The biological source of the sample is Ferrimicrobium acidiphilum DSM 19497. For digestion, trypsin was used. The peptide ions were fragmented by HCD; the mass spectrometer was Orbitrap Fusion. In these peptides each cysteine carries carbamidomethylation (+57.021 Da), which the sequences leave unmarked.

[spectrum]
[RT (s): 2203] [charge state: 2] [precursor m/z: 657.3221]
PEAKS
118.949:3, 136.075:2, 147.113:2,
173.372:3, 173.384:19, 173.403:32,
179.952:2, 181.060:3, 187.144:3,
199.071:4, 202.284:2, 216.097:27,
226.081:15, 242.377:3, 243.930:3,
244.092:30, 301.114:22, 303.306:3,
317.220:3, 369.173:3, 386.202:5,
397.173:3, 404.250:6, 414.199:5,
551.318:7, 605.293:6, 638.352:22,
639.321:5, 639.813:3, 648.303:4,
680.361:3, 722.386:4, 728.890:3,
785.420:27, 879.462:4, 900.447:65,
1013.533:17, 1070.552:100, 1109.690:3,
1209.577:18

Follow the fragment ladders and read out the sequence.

The neutral mass is 1312.630 Da for the 2+ precursor at m/z 657.3221.

Reading from the C-terminal end, the y series starts at water plus a proton (19.018):
y1 147.113: +128.095 = K
y3 317.220: +170.107 = possibly A + V, or G + L/I (order not shown)
y4 404.250: +87.030 = S
y5 551.318: +147.068 = F
y6 638.352: +87.034 = S
y7 785.420: +147.068 = F
y8 900.447: +115.027 = D
y9 1013.533: +113.086 = L/I
y10 1070.552: +57.019 = G
Step from the final y ion to the whole peptide (MH+): 243.08 = possibly D + Q, or E + N, or G + W (order not shown)

b series, read from the N-terminus, beginning at a proton (1.007):
b2 244.092: +243.085 = possibly D + Q, or E + N, or G + W (order not shown)
b3 301.114: +57.022 = G
b4 414.199: +113.085 = L/I

So far the sequence reads [243.085 Da]GLDFSFS[170.107 Da]K, with masses in place of the unread parts. Leu and Ile weigh the same, so both are written L.

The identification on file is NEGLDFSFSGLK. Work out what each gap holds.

243.085: NE, 243.086 by calculation
170.107: GL, 170.106 by calculation
Peptide mass: 1312.630 Da (calculated).

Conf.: very high, 99%
Fragment matches: 147.11 -> y1 | 216.10 -> a2 | 226.08 -> b2-H2O | 244.09 -> b2 | 301.11 -> b3 | 317.22 -> y3 | 386.20 -> a4 | 397.17 -> b4-NH3 | 404.25 -> y4 | 414.20 -> b4 | 551.32 -> y5 | 638.35 -> y6 | 785.42 -> y7 | 900.45 -> y8 | 1013.53 -> y9 | 1070.55 -> y10